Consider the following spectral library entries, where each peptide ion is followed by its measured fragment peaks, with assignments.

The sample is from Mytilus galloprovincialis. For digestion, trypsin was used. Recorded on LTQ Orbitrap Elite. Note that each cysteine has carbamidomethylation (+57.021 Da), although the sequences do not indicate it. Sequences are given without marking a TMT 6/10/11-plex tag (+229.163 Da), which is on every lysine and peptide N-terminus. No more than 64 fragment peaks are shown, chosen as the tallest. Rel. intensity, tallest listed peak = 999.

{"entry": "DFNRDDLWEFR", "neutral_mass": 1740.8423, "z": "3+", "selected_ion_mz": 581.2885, "data": [[112.086, 184, "imm R-NH3"], [115.086, 101], [120.081, 843, "imm F"], [158.093, 251, "y1-NH3"], [165.389, 81], [175.119, 689, "y1"], [187.087, 80], [190.097, 82], [230.171, 379, "cleaved tag"], [235.106, 86], [244.317, 77], [249.123, 123], [253.242, 364], [253.254, 578], [257.255, 526], [257.268, 963], [258.126, 110], [259.262, 729], [259.274, 544], [270.865, 95], [273.518, 85], [286.017, 84], [296.438, 81], [305.161, 260, "y2-NH3"], [317.176, 999], [322.188, 714, "y2"], [345.197, 492, "b1"], [348.009, 76], [372.952, 86], [413.988, 82], [429.751, 84], [435.115, 83], [451.229, 169, "y3"], [464.267, 217, "a2"], [471.701, 98], [492.263, 255, "b2"], [493.205, 83], [496.735, 122, "b6++"], [511.309, 91], [553.275, 105, "b7++"], [606.307, 112, "b3"], [608.857, 106], [622.771, 91], [623.337, 175], [637.305, 313, "y4"], [648.268, 125], [662.923, 99], [743.342, 138], [750.392, 423, "y5"], [865.419, 119, "y6"], [894.013, 114], [934.486, 110], [965.385, 124], [975.429, 313, "b6-NH3"], [1070.922, 116], [1106.490, 159], [1130.093, 133], [1231.595, 136], [1353.240, 135], [1356.647, 140], [1393.518, 192], [1455.309, 160], [1469.083, 133], [1647.285, 147]]}
Posterior probability: 0.99